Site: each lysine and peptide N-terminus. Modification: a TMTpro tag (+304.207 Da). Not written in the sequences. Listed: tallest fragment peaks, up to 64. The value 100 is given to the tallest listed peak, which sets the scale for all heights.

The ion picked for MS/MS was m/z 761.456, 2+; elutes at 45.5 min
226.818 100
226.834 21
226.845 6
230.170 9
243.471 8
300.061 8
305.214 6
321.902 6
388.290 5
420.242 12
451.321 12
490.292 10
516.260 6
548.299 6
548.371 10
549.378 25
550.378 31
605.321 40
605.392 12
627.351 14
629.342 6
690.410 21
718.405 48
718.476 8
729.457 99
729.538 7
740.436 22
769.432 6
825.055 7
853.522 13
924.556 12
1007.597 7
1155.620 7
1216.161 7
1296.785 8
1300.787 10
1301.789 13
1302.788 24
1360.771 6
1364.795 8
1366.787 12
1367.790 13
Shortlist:
- GQHLLAM[Oxidation]K	good
PTMs: oxidation on M7
Neutral mass: 1520.897 Da
Residues the ladder does not order: G1-Q2
Assigned peaks:
m/z 451.32: y1
m/z 490.29: b2
m/z 627.35: b3
m/z 740.44: b4
m/z 853.52: b5
m/z 924.56: b6
m/z 605.39: y3-CH4SO
m/z 718.48: y4-CH4SO
m/z 1007.60: b7-CH4SO
m/z 729.46: parent-CH4SO++
m/z 305.21: intact tag

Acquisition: Proteins were digested with trypsin. Acquisition instrument: Orbitrap Fusion Lumos.